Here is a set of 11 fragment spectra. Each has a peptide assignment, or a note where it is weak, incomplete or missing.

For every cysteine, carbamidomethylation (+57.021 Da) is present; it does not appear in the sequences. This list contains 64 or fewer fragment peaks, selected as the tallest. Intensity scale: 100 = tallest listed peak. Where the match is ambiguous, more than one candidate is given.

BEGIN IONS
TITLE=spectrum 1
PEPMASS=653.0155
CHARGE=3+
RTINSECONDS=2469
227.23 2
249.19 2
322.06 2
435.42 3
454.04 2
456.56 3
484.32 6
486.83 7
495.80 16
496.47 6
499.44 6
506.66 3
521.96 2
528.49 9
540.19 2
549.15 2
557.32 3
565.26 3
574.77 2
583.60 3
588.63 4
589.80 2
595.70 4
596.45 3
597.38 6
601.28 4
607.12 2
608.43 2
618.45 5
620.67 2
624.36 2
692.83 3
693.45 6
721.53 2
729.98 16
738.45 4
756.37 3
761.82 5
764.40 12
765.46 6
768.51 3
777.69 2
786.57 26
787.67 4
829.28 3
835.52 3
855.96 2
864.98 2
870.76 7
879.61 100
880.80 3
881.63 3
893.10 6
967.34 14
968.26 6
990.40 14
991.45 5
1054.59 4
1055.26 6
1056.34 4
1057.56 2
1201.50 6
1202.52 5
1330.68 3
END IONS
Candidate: AKWLKEPNPEAEELFR
P(correct): 99%
Other candidates: none found
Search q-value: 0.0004
Protein: Ryanodine receptor 2 (Ryr2, E9Q401)
Protein positions: 3381-3396
Fragment assignments:
322.06 → y2
484.32 → b8²⁺
495.80 → y8²⁺
597.38 → b10²⁺
601.28 → y10²⁺
693.45 → y5
729.98 → y12²⁺
738.45 → b6-H2O
756.37 → b6
761.82 → b13²⁺
764.40 → y6
765.46 → y6+i
786.57 → y13²⁺
879.61 → y14²⁺
967.34 → b8
968.26 → b8+i
990.40 → y8
991.45 → y8+i
1201.50 → y10
1202.52 → y10+i
1330.68 → y11

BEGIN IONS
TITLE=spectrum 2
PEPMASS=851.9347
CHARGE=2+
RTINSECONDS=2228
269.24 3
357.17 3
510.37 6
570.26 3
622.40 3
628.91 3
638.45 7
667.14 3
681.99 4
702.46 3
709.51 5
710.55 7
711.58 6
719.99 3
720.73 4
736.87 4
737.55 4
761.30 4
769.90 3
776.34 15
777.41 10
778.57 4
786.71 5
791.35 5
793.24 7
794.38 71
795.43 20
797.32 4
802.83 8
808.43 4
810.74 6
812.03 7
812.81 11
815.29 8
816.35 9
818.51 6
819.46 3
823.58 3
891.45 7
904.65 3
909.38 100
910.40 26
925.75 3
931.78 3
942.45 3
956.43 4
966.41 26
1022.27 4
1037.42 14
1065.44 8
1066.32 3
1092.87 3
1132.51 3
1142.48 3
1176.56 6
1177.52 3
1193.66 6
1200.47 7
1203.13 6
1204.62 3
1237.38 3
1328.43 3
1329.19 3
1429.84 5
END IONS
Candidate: (pyro)-QLREQVGDQYQTVR
P(correct): 99%
Other candidates: none found
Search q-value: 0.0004
Protein: Laminin subunit beta-2 (Lamb2, Q61292)
Protein positions: 1702-1715
Fragment assignments:
357.17 → y3-H2O
776.34 → b7-H2O or y6-H2O
794.38 → y6 or b7
909.38 → y7
910.40 → y7+i
966.41 → y8
1037.42 → b9
1065.44 → y9
1066.32 → y9+i
1176.56 → y10-NH3
1177.52 → y10-NH3+i
1193.66 → y10
1200.47 → b10
1328.43 → b11

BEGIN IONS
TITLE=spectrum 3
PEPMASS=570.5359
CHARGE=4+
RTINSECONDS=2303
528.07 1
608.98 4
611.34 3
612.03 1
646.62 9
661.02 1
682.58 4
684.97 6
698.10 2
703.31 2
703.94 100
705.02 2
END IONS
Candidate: GLGDIM(ox)NNKVFYQHPNLM(ox)R
P(correct): 90%
Other candidates: none found
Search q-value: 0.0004
Fragment assignments:
611.34 → y9²⁺
646.62 → y15³⁺ or y5
703.94 → y17³⁺

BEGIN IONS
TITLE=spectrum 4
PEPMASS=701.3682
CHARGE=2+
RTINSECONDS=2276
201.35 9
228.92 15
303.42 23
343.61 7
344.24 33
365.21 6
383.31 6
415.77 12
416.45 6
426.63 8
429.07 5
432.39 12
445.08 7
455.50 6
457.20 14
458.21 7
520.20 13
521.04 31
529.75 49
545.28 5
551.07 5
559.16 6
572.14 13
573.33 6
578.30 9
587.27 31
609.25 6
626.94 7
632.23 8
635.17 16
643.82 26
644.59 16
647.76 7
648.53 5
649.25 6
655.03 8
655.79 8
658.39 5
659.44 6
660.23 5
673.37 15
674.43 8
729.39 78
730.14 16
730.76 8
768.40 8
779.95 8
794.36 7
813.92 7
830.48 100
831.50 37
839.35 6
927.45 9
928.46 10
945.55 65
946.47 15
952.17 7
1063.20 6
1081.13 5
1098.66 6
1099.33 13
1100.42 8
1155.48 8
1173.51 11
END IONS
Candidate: DLDLDTPSIEKR
P(correct): 99%
Other candidates: none found
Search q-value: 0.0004
Protein: Ryanodine receptor 2 (Ryr2, E9Q401)
Protein positions: 2908-2919
Fragment assignments:
228.92 → b2
303.42 → y2
344.24 → b3
365.21 → y6²⁺
415.77 → y7²⁺
432.39 → y3
457.20 → b4
521.04 → y9-H2O²⁺
529.75 → y9²⁺
545.28 → y4
572.14 → b5
573.33 → b5+i
578.30 → y10-H2O²⁺
587.27 → y10²⁺
632.23 → y5
643.82 → y11²⁺
673.37 → b6
674.43 → b6+i
729.39 → y6
830.48 → y7
831.50 → y7+i
839.35 → b8-H2O
927.45 → y8-H2O
928.46 → y8-NH3
945.55 → y8
946.47 → y8+i
1099.33 → b10
1100.42 → b10+i
1155.48 → y10-H2O
1173.51 → y10

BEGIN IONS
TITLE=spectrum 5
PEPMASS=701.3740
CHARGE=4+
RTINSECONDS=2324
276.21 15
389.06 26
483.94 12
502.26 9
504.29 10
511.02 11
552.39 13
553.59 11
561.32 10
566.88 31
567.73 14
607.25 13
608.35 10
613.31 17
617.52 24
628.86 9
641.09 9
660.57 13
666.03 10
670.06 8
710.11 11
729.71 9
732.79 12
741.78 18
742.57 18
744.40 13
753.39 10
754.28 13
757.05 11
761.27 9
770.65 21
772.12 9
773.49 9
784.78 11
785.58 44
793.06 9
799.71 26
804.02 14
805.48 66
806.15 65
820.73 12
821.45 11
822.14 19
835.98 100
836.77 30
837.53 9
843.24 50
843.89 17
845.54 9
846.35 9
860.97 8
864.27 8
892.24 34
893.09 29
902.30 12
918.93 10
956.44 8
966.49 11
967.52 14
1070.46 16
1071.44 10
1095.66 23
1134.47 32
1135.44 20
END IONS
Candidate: M(ox)KLPKNYQLTSGYKPAPM(ox)DLSFIK
P(correct): 99%
Other candidates: none found
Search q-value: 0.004
Protein: Ryanodine receptor 2 (Ryr2, E9Q401)
Protein positions: 964-987
Fragment assignments:
276.21 → b2
389.06 → b3
566.88 → b9²⁺
607.25 → y5
617.52 → b10²⁺
741.78 → y13²⁺
770.65 → b20³⁺ or b13²⁺
785.58 → y14²⁺
805.48 → y21³⁺
835.98 → y15²⁺
843.24 → y22³⁺
892.24 → y16²⁺
918.93 → b16²⁺
956.44 → y17²⁺
966.49 → y8
967.52 → b17²⁺
1134.47 → y10
1135.44 → y10+i

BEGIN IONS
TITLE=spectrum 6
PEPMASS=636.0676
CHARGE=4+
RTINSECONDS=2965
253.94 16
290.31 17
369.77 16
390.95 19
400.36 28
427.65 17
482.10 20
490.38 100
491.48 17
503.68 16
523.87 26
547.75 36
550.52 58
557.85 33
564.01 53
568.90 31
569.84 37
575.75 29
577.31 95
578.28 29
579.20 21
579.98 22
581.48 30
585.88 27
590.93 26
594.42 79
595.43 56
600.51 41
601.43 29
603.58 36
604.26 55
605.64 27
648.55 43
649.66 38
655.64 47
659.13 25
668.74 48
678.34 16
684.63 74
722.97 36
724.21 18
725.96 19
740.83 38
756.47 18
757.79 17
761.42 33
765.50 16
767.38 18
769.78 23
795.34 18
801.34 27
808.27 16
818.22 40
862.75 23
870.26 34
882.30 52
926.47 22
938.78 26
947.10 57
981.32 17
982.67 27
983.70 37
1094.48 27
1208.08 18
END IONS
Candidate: AM(ox)FDHLSYLLENSSVGLASPAM(ox)R
P(correct): 90%
Other candidates: none found
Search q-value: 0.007
Protein: Ryanodine receptor 2 (Ryr2, E9Q401)
Protein positions: 2212-2234
Fragment assignments:
490.38 → y4
547.75 → b9²⁺
577.31 → y5
578.28 → y5+i
603.58 → y12²⁺
604.26 → b10²⁺
648.55 → y6
668.74 → b11²⁺
725.96 → b12²⁺
761.42 → y7
801.34 → y8-NH3 or b7-NH3
818.22 → y8 or b7
862.75 → y16²⁺ or b15²⁺
981.32 → b8
1094.48 → b9

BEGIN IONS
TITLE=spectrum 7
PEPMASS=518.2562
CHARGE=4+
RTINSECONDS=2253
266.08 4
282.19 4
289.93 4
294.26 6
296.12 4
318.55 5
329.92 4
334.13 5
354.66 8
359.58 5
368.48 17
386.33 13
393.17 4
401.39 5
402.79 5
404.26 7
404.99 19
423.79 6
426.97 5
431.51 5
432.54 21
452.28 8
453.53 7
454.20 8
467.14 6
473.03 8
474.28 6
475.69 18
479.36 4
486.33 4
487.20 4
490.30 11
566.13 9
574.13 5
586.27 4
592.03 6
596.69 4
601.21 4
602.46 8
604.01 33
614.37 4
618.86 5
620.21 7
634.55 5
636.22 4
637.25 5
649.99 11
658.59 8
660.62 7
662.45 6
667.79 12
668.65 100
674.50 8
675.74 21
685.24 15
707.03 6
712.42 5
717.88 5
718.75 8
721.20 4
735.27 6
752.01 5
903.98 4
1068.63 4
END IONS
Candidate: QHPCLVEFCKLPEQER
P(correct): 99%
Other candidates: none found
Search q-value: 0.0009
Protein: Ryanodine receptor 2 (Ryr2, E9Q401)
Protein positions: 914-929
Fragment assignments:
266.08 → b2
368.48 → b6²⁺
386.33 → y6²⁺
432.54 → b7²⁺ or y3
586.27 → b9²⁺
604.01 → y9²⁺
636.22 → b5
668.65 → y10²⁺
707.03 → b11²⁺
717.88 → y11²⁺
735.27 → b6

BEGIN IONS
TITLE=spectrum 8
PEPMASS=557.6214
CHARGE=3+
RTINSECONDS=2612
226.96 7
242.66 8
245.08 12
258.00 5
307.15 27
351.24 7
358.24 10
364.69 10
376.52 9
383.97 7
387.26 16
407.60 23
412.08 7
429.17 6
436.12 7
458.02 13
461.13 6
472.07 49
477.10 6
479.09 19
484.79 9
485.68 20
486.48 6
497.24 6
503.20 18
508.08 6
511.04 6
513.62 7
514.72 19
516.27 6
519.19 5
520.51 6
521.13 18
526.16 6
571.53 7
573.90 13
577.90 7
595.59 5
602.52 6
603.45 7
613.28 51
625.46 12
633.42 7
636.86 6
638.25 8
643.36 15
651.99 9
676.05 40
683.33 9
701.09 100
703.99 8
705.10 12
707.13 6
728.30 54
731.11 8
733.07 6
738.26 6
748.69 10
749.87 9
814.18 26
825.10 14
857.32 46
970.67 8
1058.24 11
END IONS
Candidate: WAQESVIEDPELVR
P(correct): 99%
Other candidates: none found
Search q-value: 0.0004
Protein: Ryanodine receptor 2 (Ryr2, E9Q401)
Protein positions: 2068-2081
Fragment assignments:
258.00 → b2
307.15 → y5²⁺
364.69 → y6²⁺
387.26 → y3
407.60 → b7²⁺
429.17 → y7²⁺
472.07 → b8²⁺
485.68 → y8²⁺
516.27 → y4
613.28 → y5
643.36 → y11²⁺
683.33 → b6-H2O
701.09 → b6
728.30 → y6
748.69 → b13²⁺
814.18 → b7
857.32 → y7
1058.24 → b9

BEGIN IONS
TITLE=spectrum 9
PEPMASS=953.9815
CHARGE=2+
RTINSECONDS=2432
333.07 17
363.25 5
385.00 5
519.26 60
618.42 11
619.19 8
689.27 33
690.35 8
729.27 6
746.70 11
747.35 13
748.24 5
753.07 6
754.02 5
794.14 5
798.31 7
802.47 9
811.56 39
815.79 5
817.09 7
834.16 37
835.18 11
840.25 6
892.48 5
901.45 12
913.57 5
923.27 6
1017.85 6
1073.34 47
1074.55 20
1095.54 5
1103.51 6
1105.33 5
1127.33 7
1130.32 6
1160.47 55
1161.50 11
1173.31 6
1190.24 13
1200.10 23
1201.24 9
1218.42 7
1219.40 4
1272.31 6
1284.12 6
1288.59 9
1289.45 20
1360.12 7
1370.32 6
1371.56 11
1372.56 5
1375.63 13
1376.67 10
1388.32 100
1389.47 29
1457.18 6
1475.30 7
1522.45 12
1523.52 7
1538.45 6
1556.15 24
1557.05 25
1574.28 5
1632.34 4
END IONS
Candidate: DIQM(ox)TQTPSSLAVSVGEK
P(correct): 90%
Other candidates: none found
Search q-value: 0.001
Protein: CP1-5 light chain variable region (CP1-5VL, B5UB61)
Protein positions: 1-18
Fragment assignments:
333.07 → y3
519.26 → y5
618.42 → y6
689.27 → y7
690.35 → y7+i
802.47 → y8
817.09 → b7-NH3
834.16 → b7
835.18 → b7+i
1073.34 → y11
1105.33 → b10
1218.42 → b11
1219.40 → b11+i
1289.45 → b12
1371.56 → b13-NH3
1372.56 → b13-NH3+i
1388.32 → b13
1389.47 → b13+i

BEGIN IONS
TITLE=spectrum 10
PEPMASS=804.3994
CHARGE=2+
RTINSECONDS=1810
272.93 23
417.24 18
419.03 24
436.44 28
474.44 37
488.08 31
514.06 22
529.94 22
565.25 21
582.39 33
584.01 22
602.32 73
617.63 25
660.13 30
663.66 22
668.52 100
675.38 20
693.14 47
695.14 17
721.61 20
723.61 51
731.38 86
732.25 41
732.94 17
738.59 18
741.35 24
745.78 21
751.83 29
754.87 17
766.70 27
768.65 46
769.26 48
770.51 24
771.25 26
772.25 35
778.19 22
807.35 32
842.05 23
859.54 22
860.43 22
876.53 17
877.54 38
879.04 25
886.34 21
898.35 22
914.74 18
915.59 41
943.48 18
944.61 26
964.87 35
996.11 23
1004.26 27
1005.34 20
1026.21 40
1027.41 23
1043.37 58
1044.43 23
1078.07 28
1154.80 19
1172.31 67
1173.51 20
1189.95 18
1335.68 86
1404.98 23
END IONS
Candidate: not identified

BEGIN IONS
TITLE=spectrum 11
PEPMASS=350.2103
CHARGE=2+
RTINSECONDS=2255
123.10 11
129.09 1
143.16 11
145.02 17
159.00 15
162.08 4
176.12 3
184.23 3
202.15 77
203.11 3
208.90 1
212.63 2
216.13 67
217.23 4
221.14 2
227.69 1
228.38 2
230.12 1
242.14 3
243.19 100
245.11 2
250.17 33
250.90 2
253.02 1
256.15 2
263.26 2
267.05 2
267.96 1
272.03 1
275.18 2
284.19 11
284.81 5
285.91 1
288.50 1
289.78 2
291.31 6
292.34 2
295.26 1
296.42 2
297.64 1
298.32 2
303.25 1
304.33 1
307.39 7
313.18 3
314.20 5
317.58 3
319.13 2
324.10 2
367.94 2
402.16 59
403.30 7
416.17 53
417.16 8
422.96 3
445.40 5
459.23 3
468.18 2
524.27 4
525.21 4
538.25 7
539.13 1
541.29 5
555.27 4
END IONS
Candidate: no confident match

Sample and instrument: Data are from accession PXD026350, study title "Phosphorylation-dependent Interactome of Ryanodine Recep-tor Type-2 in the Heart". This one is from Mus musculus. Experimental condition: material: heart ventricle lysate. The proteins had been digested by trypsin. Fragmentation was carried out by CID, with LTQ Orbitrap Discovery as the instrument. Fragment m/z values are accurate only to about 0.5.